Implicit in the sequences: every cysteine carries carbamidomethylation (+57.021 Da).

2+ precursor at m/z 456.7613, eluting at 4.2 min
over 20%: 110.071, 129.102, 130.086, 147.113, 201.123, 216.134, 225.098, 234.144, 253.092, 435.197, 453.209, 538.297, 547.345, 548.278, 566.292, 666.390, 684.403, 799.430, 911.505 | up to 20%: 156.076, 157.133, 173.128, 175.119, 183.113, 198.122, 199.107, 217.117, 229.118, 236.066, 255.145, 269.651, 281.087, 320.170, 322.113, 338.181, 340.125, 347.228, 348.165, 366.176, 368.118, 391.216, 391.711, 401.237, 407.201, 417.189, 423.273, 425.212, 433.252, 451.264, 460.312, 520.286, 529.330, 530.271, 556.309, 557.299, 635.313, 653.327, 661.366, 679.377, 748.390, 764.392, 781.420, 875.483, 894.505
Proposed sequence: HSLDLLSK
P(correct): 99%
Lower-ranked matches: -
PTMs: none; Matched intensity: 44%; Cleavages seen: 6 of 7; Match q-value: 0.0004; Measured neutral mass: 911.508 Da; Residues whose order the peaks leave open: H1-S2
Peak identities: 234.144 = y2, 129.102 = y1-H2O, 453.209 = b4, 435.197 = b4-H2O, 147.113 = y1, 110.071 = immonium H, 548.278 = b5-H2O, 566.292 = b5, 130.086 = y1-NH3, 225.098 = b2, 216.134 = y2-H2O, 538.297 = a5, 347.228 = y3, 338.181 = b3, 460.312 = y4, 679.377 = b6, 320.170 = b3-H2O, 425.212 = a4, 661.366 = b6-H2O, 217.117 = y2-NH3

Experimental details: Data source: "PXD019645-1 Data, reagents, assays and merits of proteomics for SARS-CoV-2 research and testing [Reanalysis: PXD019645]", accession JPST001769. Enzyme: trypsin. Recorded on Orbitrap Fusion Lumos.